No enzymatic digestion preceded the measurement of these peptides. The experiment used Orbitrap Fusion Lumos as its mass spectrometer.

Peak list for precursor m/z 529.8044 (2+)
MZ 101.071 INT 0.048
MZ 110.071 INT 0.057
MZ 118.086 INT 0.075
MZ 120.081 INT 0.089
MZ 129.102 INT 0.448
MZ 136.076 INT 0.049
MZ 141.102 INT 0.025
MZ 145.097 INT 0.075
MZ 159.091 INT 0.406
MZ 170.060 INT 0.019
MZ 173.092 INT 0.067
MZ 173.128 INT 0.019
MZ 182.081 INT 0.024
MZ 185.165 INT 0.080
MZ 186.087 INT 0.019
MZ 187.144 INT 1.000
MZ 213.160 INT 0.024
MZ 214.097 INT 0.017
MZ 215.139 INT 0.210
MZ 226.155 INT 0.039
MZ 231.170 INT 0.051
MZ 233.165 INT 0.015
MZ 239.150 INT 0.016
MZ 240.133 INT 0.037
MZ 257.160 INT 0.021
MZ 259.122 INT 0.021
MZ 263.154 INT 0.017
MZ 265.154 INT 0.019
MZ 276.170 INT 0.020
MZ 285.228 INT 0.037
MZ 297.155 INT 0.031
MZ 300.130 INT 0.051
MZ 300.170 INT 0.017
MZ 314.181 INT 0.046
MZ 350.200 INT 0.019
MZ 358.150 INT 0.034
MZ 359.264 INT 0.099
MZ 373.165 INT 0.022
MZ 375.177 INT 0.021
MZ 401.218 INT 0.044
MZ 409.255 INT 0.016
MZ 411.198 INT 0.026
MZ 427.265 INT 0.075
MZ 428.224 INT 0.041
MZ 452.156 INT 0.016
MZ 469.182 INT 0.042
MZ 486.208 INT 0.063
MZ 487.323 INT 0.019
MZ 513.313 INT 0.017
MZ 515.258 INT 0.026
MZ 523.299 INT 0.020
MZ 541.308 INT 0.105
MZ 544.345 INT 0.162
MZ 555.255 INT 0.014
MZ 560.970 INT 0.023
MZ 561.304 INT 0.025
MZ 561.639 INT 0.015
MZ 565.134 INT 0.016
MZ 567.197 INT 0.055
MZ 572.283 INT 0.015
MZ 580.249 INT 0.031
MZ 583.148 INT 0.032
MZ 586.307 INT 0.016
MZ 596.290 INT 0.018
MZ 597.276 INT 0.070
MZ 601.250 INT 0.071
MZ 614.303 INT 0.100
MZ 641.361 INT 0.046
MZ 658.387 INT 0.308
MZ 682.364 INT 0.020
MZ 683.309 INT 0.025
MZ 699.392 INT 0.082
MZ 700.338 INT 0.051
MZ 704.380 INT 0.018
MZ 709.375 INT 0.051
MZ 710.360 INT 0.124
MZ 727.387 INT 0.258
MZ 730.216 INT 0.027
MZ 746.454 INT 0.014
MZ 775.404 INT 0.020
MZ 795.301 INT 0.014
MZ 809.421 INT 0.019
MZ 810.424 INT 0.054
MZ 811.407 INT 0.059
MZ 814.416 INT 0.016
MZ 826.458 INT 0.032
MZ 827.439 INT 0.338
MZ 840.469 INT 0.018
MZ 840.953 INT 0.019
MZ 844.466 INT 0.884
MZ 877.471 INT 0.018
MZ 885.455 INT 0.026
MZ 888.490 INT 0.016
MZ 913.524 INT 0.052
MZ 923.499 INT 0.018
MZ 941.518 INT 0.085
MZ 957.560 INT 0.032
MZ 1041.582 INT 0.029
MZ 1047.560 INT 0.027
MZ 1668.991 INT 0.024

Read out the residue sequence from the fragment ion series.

Precursor: m/z 529.8044; charge: 2+; neutral mass: 1057.594 Da.

y ions read from the C-terminal end; the starting point is water plus a proton (19.018):
y1 118.086: +99.068 = V
y2 231.170: +113.084 = L/I
y3 359.264: +128.094 = K
y4 487.323: +128.059 = Q
y5 544.345: +57.022 = G
y6 658.387: +114.042 = N
y7 844.466: +186.079 = W
Taking the last y ion from MH+ leaves 214.14 = maybe L/I + T; order not shown

b ions, from the N-terminus, starting at a proton (1.007):
b2 215.139: +214.132 = maybe L/I + T; order not shown
b3 401.218: +186.079 = W
b4 515.258: +114.040 = N
b5 572.283: +57.025 = G
b6 700.338: +128.055 = Q
b8 941.518: +241.180 = maybe K + L/I; order not shown
From the last b ion to the whole peptide (MH+, less water): 99.07 = V

Reading, N- to C-terminus: [214.132 Da]WNGQKLV (unresolved stretches are given as masses). Any L could be I.

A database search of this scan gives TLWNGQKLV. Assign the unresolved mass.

214.132 Da is TL, whose residues add up to 214.132.
Whole peptide: calculated 1057.592 Da, measured 1057.594.

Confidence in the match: 99%
Peak identities: 101.071 imm. Q | 118.086 y1 | 159.091 imm. W | 186.087 int GQ | 187.144 a2 | 213.160 y2-H2O | 215.139 b2 | 231.170 y2 | 257.160 int QK | 300.130 int NGQ | 300.170 int LW | 314.181 int GQK | 358.150 int WNG | 359.264 y3 | 401.218 b3 | 427.265 int GQKL | 428.224 int NGQK | 486.208 int WNGQ | 487.323 y4 | 515.258 b4 | 544.345 y5 | 555.255 b5-NH3 | 572.283 b5 | 641.361 y6-NH3 | 658.387 y6 | 683.309 b6-NH3 | 700.338 b6 | 810.424 b7-H2O | 811.407 b7-NH3 | 827.439 y7-NH3 | 844.466 y7 | 913.524 a8 | 941.518 b8